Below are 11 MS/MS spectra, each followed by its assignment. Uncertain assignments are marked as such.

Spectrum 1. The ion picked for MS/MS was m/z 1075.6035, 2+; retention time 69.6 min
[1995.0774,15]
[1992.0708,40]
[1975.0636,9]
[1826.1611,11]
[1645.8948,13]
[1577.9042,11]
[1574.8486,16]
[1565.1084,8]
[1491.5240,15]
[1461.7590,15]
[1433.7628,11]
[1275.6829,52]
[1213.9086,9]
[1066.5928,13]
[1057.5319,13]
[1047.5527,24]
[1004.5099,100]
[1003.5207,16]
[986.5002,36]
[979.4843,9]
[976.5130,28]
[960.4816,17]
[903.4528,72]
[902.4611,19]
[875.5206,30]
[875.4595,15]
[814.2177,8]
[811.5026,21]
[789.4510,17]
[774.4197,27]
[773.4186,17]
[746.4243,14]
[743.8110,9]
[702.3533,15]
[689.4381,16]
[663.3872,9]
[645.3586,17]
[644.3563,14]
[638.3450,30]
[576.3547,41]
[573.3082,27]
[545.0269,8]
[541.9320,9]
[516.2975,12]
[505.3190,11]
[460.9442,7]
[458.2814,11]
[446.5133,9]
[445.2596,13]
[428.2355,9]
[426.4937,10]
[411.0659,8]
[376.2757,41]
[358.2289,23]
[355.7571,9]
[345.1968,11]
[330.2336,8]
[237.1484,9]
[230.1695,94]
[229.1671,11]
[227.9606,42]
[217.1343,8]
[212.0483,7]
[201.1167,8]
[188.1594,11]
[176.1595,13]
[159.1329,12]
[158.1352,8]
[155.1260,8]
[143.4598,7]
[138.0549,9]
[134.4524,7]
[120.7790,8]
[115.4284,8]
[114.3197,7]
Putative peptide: [TMT6plex]-DIDETK[TMT6plex]DWIAEK[TMT6plex]
Posterior probability: 0.99
Runners-up: n/a
Peaks accounted for:
whole tag	230.1695
b1	345.1968
y1	376.2757
b2	458.2814
y2	505.3190
b3	573.3082
y3	576.3547
b7^2	638.3450
y4	689.4381
b4	702.3533
y9^2	789.4510
y5	875.5206
prec-H2O^2	1066.5928
b7	1275.6829
a8	1433.7628
b8	1461.7590
b9	1574.8486
y9	1577.9042
b10	1645.8948

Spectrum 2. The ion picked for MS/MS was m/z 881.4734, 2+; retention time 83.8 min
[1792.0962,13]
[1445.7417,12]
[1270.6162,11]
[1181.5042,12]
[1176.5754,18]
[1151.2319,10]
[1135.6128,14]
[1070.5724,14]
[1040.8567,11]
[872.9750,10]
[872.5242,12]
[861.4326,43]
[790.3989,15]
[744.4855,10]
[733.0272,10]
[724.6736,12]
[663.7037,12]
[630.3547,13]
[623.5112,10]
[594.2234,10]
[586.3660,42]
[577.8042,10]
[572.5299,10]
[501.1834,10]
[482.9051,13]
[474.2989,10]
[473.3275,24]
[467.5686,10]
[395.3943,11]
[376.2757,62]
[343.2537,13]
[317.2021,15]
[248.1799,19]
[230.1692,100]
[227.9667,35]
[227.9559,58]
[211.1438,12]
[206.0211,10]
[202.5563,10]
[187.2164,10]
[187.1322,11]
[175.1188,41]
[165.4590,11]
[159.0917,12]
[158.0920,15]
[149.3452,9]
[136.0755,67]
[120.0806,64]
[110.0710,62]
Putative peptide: [TMT6plex]-SYFYAISDIAVGAR
Posterior probability: 0.90
Runners-up: n/a
Peaks accounted for:
imm. F	120.0806
imm. Y	136.0755
y1-NH3	158.0920
y1	175.1188
whole tag	230.1692
b1	317.2021
y6	586.3660
b4	790.3989
b5	861.4326
y11	1135.6128
b8	1176.5754
y13	1445.7417

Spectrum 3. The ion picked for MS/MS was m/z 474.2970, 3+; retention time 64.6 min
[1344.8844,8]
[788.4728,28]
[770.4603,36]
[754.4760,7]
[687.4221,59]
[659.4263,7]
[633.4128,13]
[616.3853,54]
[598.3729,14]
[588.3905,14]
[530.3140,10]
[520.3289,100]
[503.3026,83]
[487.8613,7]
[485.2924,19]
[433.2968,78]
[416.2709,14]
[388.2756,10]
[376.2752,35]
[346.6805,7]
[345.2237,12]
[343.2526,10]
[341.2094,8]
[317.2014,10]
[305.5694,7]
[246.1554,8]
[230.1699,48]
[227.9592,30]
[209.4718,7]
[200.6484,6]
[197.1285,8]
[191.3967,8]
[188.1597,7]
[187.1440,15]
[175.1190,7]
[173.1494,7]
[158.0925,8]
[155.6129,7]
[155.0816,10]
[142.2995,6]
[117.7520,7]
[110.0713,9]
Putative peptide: [TMT6plex]-SVSLATLSGK[TMT6plex]
Posterior probability: 0.99
Runners-up: n/a
Peaks accounted for:
whole tag	230.1699
b1	317.2014
y1	376.2752
a2	388.2756
b2	416.2709
y2	433.2968
b3-H2O	485.2924
b3	503.3026
y3	520.3289
a4	588.3905
b4-H2O	598.3729
b4	616.3853
y4	633.4128
a5	659.4263
b5	687.4221
b6-H2O	770.4603
b6	788.4728

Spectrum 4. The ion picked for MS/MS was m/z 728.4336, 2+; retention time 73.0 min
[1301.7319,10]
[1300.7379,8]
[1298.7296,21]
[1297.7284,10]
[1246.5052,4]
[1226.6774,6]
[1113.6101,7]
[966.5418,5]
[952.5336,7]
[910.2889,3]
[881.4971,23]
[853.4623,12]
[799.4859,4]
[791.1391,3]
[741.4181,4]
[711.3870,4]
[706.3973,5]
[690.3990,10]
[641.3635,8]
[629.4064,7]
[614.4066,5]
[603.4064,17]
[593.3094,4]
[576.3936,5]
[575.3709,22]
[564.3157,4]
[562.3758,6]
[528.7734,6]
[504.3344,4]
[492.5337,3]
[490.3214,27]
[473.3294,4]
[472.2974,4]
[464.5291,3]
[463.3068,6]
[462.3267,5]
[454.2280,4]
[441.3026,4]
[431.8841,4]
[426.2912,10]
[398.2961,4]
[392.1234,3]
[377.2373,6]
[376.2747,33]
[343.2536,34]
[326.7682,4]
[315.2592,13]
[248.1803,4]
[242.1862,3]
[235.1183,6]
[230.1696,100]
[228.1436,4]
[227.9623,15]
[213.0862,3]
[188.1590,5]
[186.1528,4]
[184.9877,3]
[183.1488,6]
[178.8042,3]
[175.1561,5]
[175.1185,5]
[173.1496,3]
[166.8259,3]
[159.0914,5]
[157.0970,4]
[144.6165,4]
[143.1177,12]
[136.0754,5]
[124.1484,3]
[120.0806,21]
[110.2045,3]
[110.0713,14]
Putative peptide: [TMT6plex]-LFIYDAQK[TMT6plex]
Posterior probability: 0.99
Runners-up: n/a
Peaks accounted for:
imm. F	120.0806
imm. Y	136.0754
whole tag	230.1696
a1	315.2592
b1	343.2536
y1	376.2747
a2	462.3267
b2	490.3214
y2	504.3344
y3	575.3709
b3	603.4064
y4	690.3990
y5	853.4623
b5	881.4971
b6	952.5336
y6	966.5418
y7	1113.6101

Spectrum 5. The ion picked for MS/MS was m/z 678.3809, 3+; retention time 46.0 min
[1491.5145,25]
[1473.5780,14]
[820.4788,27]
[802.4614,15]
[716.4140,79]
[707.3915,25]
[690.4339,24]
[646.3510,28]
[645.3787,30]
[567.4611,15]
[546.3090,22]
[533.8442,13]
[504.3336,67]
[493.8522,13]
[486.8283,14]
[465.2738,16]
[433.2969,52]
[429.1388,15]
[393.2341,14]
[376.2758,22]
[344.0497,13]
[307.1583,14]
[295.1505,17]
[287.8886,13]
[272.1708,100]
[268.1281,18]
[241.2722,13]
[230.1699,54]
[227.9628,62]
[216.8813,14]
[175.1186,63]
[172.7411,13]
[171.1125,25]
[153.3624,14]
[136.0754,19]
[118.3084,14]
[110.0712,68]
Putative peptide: [TMT6plex]-QTSVAPTSGSPTSVAGK[TMT6plex]
Posterior probability: 0.90
Runners-up: n/a
Peaks accounted for:
whole tag	230.1699
y1	376.2758
y2	433.2969
y3	504.3336
b3	546.3090
b4	645.3787
y5	690.4339
b5	716.4140

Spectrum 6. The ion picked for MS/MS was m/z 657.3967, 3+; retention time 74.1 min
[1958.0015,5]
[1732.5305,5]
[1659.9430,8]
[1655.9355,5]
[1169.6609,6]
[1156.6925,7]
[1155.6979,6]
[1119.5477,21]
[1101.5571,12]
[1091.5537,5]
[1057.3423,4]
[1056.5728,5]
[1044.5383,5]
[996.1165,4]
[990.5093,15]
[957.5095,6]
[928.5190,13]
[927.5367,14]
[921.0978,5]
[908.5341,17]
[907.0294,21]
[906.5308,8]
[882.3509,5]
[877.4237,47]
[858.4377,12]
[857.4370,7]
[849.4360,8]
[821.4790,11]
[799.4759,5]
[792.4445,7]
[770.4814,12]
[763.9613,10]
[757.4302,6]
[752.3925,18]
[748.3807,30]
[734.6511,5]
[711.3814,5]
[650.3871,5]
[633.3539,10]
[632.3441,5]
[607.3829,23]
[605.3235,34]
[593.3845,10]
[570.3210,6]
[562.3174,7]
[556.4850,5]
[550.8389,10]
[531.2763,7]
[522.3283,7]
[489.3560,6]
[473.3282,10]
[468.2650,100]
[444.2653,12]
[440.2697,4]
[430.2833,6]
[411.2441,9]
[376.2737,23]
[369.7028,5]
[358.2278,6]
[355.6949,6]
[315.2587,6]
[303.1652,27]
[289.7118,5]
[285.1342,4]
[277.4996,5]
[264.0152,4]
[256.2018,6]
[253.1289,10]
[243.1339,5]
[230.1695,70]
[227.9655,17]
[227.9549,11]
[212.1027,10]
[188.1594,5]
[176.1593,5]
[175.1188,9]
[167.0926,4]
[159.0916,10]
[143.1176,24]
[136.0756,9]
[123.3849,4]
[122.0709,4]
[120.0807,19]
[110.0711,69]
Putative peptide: [TMT6plex]-VDK[TMT6plex]LEGLVLNQQR
Posterior probability: 0.90
Runners-up: n/a
Peaks accounted for:
y1	175.1188
whole tag	230.1695
b2	444.2653
b5^2	522.3283
b6^2	550.8389
b7^2	607.3829
y6	757.4302
y11^2	763.9613
b10^2	770.4814
y12^2	821.4790
y8	927.5367
y9	1056.5728
y10	1169.6609

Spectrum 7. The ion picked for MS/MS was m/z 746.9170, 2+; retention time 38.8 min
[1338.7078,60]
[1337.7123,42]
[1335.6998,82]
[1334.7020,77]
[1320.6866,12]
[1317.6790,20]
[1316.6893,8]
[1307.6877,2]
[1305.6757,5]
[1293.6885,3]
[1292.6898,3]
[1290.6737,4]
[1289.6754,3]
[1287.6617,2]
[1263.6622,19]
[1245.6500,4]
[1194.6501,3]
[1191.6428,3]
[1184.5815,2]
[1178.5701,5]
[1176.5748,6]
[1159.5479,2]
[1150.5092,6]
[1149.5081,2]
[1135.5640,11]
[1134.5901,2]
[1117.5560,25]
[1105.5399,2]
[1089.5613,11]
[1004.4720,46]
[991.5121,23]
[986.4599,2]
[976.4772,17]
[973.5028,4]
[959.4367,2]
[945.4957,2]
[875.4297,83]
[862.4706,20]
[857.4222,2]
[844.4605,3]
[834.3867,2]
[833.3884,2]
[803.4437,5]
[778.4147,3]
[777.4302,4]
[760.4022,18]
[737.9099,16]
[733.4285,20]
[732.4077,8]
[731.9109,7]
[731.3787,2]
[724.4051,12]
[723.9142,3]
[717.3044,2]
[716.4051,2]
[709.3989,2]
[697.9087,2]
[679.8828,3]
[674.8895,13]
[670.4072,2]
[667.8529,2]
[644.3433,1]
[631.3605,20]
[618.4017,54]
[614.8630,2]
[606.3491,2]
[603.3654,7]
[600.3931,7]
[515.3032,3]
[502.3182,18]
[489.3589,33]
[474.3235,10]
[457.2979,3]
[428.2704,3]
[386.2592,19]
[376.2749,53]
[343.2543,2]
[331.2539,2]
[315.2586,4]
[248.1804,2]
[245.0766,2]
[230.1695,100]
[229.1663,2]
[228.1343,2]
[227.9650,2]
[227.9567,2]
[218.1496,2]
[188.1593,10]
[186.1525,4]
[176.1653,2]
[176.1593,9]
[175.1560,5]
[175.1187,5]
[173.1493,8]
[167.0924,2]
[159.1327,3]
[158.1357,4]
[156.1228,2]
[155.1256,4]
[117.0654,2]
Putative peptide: [TMT6plex]-SEAVGSDEIK[TMT6plex]
Posterior probability: 0.90
Runners-up: n/a
Peaks accounted for:
internal-AVG	228.1343
whole tag	230.1695
y1	376.2749
y2	489.3589
y3-H2O	600.3931
y3	618.4017
y4-NH3	716.4051
a6	732.4077
y4	733.4285
prec-H2O^2	737.9099
b6	760.4022
b7-H2O	857.4222
b7	875.4297
a8	976.4772
b8-H2O	986.4599
b8	1004.4720
a9	1089.5613
b9	1117.5560

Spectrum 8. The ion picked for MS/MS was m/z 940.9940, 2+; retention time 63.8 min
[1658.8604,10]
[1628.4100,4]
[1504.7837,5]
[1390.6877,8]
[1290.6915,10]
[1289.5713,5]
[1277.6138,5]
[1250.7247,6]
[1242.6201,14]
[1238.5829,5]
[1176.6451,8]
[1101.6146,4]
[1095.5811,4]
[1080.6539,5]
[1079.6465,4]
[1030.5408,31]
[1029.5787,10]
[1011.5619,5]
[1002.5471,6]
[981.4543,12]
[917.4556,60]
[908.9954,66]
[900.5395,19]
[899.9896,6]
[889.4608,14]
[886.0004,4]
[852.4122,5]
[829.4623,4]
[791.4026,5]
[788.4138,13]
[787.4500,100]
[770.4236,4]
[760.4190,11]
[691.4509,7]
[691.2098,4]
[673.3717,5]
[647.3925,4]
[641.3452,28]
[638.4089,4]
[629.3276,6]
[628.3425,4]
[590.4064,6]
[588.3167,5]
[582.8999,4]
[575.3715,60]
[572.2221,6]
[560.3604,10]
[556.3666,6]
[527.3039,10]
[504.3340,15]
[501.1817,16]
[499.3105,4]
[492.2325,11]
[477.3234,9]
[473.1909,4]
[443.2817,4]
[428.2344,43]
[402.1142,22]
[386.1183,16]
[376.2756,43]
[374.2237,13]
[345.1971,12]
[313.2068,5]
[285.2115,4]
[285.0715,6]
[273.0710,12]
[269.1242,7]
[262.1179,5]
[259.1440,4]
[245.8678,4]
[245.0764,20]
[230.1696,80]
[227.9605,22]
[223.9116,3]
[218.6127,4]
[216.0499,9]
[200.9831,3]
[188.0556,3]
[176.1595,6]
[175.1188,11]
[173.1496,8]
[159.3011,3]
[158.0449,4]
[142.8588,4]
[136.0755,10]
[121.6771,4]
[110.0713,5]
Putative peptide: [TMT6plex]-M[Oxidation]DVNFEIPDAQK[TMT6plex]
Posterior probability: 0.99
Runners-up: n/a
Peaks accounted for:
whole tag	230.1696
y1	376.2756
b2-CH4SO	428.2344
b2	492.2325
y2	504.3340
b3-CH4SO	527.3039
y3	575.3715
b4-CH4SO	641.3452
y4-NH3	673.3717
y5-NH3	770.4236
y5	787.4500
b5-CH4SO	788.4138
b5	852.4122
y6	900.5395
prec-CH4SO^2	908.9954
b6-CH4SO	917.4556
b6	981.4543
y7-H2O	1011.5619
y7	1029.5787
b7-CH4SO	1030.5408
y8	1176.6451
b9-CH4SO	1242.6201
y9	1290.6915
y11	1504.7837

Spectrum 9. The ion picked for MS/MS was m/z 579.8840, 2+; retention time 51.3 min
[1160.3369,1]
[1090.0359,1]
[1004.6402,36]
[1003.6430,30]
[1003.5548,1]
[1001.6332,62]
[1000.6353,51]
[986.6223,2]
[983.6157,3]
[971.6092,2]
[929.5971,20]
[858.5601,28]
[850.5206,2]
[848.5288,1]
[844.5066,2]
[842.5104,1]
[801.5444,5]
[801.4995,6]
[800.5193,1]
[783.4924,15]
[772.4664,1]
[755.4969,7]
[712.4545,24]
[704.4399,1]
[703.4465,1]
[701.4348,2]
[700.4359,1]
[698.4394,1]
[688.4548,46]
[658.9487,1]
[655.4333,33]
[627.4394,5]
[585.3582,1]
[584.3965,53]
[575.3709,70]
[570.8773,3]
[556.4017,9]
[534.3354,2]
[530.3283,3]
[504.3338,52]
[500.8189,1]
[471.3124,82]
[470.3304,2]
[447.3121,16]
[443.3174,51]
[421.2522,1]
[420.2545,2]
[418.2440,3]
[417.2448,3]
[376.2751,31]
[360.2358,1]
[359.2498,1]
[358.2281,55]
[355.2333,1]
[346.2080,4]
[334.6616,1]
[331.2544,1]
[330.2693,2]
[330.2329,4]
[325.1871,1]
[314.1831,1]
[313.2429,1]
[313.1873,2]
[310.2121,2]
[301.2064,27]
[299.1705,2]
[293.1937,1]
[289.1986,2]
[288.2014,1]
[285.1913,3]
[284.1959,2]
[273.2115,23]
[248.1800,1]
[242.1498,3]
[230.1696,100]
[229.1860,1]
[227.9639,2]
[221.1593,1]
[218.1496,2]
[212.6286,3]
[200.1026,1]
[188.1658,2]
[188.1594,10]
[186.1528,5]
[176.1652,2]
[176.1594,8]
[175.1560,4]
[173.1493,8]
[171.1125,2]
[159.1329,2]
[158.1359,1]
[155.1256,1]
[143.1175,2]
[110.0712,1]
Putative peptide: [TMT6plex]-AGIIAGAK[TMT6plex]
Posterior probability: 0.99
Runners-up: n/a
Peaks accounted for:
internal-GI-CO	143.1175
internal-GI	171.1125
internal-AGA	200.1026
whole tag	230.1696
internal-IAG	242.1498
a1	273.2115
internal-GII	284.1959
b1	301.2064
internal-IAGA	313.1873
a2	330.2329
internal-GIIA	355.2333
b2	358.2281
y1-NH3	359.2498
y1	376.2751
a3	443.3174
y2	447.3121
b3	471.3124
y3	504.3338
a4	556.4017
prec-H2O^2	570.8773
y4	575.3709
b4	584.3965
a5	627.4394
b5	655.4333
y5	688.4548
b6	712.4545
a7	755.4969
b7	783.4924
y6	801.5444
y7	858.5601

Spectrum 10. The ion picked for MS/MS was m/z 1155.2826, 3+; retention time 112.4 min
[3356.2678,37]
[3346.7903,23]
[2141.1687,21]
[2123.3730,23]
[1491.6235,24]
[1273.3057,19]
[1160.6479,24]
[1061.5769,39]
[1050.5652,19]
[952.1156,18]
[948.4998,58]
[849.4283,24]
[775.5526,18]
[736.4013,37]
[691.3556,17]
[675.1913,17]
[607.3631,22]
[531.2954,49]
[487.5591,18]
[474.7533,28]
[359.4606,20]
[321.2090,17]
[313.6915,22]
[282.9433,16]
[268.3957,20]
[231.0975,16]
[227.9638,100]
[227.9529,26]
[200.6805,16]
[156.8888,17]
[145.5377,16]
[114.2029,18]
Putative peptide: [TMT6plex]-VNYENVIVTEITETLTFFAQSVESGSK[TMT6plex]
Posterior probability: 0.90
Runners-up: n/a
Peaks accounted for:
y4	607.3631
y5	736.4013
b5	849.4283
b6	948.4998
y8	1050.5652
b7	1061.5769
b8	1160.6479

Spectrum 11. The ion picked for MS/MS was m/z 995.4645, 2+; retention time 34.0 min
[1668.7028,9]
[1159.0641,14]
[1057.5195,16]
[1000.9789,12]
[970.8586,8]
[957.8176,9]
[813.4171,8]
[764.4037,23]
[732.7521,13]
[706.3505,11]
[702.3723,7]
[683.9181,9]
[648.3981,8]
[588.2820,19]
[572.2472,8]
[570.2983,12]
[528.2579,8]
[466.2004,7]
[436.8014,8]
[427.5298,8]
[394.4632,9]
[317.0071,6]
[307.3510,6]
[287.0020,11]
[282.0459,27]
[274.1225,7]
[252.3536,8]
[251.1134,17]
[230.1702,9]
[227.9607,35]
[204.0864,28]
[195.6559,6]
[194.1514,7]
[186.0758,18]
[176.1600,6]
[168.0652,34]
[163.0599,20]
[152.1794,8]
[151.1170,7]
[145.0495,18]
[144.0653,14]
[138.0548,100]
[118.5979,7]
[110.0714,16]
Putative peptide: [Acetyl]-AHTGGNLSGNM[Oxidation]QPPPPSGGR
Posterior probability: 0.60
Runners-up: none of these (0.40)
Peaks accounted for:
imm. H	110.0714
b2	251.1134
b5	466.2004
y6	570.2983
y8	764.4037

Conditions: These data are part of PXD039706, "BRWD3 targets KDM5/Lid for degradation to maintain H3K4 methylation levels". The sample derives from Drosophila melanogaster. Recorded for this sample: material: embryos; time: 18-24 h after egg laying; extract: anti-HA immunoprecipitation; mixed conditions: BRWD3-HA IP and Oregon-R control IP, 3 replicates each. Enzyme: trypsin. Setup: Orbitrap Fusion, HCD.